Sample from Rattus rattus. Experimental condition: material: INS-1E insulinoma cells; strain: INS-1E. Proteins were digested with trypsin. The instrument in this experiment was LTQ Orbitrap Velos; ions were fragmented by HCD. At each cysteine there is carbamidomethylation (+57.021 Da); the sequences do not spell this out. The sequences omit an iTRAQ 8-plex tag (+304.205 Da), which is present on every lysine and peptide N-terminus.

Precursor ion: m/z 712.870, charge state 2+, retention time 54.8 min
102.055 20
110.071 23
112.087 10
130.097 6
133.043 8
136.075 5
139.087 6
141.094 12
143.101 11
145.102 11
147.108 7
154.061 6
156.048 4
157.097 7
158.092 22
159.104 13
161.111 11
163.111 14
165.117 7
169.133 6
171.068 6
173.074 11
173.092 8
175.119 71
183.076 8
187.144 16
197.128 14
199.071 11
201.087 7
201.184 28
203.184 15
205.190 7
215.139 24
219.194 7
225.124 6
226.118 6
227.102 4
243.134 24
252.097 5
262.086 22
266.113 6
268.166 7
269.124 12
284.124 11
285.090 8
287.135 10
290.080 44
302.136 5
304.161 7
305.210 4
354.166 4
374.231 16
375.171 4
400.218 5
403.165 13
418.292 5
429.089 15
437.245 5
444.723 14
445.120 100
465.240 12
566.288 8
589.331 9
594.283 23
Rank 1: CEIEATLER - high
PTMs: only the fixed ones | Formula: C52[13C]7H101N16[15N]O21S | Theoretical neutral mass: 1423.7284 Da | Share of listed intensity explained: 27%
Labelled peaks:
- y1, 175.119
- y2, 304.161
- y5, 589.331
- b1, 465.240
- b2, 594.283
- y1-NH3, 158.092
- y2-NH3, 287.135
- y3-NH3, 400.218
- a1, 437.245
- a2, 566.288
- internal EAT-H2O, 284.124
- internal EAT, 302.136
- immonium E, 102.055
- immonium R-NH3, 112.087
- immonium C(cam), 133.043
- intact tag, 305.210